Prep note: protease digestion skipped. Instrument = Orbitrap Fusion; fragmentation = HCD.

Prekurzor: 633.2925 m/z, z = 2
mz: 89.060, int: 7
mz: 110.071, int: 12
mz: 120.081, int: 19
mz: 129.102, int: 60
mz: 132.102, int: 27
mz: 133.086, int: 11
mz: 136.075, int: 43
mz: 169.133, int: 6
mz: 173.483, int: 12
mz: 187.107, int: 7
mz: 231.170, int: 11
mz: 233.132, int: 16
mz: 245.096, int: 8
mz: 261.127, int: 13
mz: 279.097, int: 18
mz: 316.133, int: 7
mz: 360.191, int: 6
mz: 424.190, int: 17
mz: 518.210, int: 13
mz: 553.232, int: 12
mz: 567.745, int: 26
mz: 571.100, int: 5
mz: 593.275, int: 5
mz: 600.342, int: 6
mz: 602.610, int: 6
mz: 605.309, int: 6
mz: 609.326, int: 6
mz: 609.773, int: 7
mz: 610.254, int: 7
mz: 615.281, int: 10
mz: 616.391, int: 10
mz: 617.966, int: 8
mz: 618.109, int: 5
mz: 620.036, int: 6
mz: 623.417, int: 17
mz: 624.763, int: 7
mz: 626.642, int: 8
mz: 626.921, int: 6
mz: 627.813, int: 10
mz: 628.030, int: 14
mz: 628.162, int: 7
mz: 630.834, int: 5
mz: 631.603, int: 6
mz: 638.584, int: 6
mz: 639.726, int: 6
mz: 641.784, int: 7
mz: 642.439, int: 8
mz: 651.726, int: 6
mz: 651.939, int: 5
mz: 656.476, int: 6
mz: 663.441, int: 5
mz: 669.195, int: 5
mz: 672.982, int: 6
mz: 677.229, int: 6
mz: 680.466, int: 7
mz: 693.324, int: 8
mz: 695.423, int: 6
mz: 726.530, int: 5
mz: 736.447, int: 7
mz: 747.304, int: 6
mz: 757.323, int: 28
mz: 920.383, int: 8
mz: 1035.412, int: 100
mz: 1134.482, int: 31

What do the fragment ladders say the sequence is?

In neutral form, the 2+ precursor at m/z 633.2925 has a mass of 1264.570 Da.

For the b series, read from the N-terminus and start from a proton (1.007):
b2 261.127: +260.120 = a mass that would fit L/I + M(+15.99), or P + Y
b3 424.190: +163.063 = Y
b4 553.232: +129.042 = E
b5 610.254: +57.022 = G
b6 757.323: +147.069 = F
b7 920.383: +163.060 = Y
b8 1035.412: +115.029 = D
b9 1134.482: +99.070 = V
What remains between the final b ion and the whole peptide (MH+, less water)? 113.09 = L/I

So far the sequence reads <gap 260.120>YEGFYDVL, with masses in place of the unread parts. L is written for L/I.

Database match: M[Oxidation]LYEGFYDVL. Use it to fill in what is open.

M[Oxidation]L accounts for the 260.120 gap (calc. 260.119).
The whole peptide comes to 1264.569 Da, against 1264.570 measured.

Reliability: almost certain
Peak assignments: 120.081 imm. F, 132.102 y1, 136.075 imm. Y, 231.170 y2, 233.132 a2, 261.127 b2, 279.097 internal YD, 360.191 b3-CH4SO, 424.190 b3, 553.232 b4, 610.254 b5, 693.324 b6-CH4SO, 757.323 b6, 920.383 b7, 1035.412 b8, 1134.482 b9